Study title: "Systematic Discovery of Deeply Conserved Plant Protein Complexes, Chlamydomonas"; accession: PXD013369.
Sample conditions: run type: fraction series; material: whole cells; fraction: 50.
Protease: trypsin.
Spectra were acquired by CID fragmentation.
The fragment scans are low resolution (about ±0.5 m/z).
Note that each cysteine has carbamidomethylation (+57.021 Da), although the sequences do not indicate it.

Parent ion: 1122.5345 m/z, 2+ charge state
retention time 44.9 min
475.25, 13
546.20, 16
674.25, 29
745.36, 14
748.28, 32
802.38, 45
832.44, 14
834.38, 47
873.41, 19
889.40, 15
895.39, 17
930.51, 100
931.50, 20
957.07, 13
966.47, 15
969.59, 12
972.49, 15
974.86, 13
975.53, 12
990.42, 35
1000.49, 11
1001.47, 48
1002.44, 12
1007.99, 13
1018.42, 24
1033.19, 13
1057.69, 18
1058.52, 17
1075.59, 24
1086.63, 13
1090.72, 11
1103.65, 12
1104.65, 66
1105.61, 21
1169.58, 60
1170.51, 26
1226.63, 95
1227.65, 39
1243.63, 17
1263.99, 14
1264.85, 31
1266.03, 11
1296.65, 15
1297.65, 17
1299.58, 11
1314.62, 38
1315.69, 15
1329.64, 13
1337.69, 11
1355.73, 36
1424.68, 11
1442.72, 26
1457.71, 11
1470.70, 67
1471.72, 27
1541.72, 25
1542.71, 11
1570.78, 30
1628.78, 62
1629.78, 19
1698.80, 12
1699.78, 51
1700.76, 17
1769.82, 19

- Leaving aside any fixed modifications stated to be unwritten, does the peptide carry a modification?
  Negative.

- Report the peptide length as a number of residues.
  26 residues long.

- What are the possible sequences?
  1. ALFNVASADEGPAAGAGAGAAGGEGR | 99%

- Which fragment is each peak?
  475.25	y5
546.20	y6
674.25	y8
745.36	y9
802.38	y10
873.41	y11
889.40	b9
930.51	y12
931.50	y12+i
957.07	y23²⁺
1000.49	b10-H2O
1001.47	y13
1002.44	y13+i
1018.42	b10
1075.59	b11
1169.58	y15
1170.51	y15+i
1226.63	y16
1227.65	y16+i
1243.63	b13
1296.65	b14-H2O
1297.65	b14-NH3
1314.62	b14
1315.69	b14+i
1337.69	y17-H2O
1355.73	y17
1424.68	b16-H2O
1442.72	b16
1470.70	y18
1471.72	y18+i
1541.72	y19
1542.71	y19+i
1570.78	b18
1628.78	y20
1629.78	y20+i
1698.80	b20
1699.78	y21
1700.76	y21+i
1769.82	b21

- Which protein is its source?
  Uncharacterized protein (CHLRE_12g559300v5, A0A2K3D5L1), residues 947 to 972.